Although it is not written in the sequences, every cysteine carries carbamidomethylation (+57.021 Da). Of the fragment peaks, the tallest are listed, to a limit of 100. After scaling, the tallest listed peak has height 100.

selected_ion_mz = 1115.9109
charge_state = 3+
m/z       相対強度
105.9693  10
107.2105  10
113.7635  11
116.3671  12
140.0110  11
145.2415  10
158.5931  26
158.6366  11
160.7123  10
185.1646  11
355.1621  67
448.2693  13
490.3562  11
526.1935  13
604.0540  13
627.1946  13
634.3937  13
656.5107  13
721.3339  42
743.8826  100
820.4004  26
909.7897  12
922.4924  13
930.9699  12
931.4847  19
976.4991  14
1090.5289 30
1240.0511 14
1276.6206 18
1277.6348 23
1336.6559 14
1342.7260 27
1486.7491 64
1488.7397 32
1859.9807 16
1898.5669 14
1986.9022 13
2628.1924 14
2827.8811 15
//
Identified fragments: y6 (721.3339); y7 +V (820.4004); y9 +GV (976.4991); y10 +N (1090.5289); y12 +SV (1276.6206); y14 +PL (1486.7491); y14^2+ (743.8826); b12 (1342.7260); b16 (1859.9807); y24-H2O^2+ (1336.6559); a2 (185.1646); internal-PEQ (355.1621); y12 M+1 (1277.6348)
Ranked matches:
- VIGCLLEKQVTTPEQYPLSVNGVVTACNQK	0.60

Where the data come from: Source organism: Escherichia coli. Conditions of this sample: strain: chi1488 (minicell-producing); material: minicells (cell poles); extract: anti-GFP pull-down of MS2-GFP-bound RNA, on-bead tryptic digest. The digestion used trypsin. For these measurements the instrument was Q Exactive Plus. Peaks come from MaxQuant's processed lists, in which most multiply charged fragments are given as 1+.